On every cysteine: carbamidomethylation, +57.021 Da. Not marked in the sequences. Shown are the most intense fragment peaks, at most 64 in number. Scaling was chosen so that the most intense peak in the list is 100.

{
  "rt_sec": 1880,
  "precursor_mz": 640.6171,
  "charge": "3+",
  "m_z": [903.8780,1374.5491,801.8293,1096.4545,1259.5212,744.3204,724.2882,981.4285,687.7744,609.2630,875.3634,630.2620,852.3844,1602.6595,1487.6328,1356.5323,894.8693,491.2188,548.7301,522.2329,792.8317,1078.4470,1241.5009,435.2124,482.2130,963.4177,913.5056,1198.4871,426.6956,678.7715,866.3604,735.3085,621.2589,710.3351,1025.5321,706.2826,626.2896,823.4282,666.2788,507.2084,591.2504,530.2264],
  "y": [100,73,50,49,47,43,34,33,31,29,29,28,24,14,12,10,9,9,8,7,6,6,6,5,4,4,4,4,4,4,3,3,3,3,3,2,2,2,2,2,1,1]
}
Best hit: none found
Neutral mass: 1918.829 Da

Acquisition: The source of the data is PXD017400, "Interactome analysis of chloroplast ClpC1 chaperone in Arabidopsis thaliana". Sample origin: Arabidopsis thaliana. Experimental condition: material: rosette leaf, StrepTactin affinity eluate. Digest: trypsin. MS instrument: Q Exactive.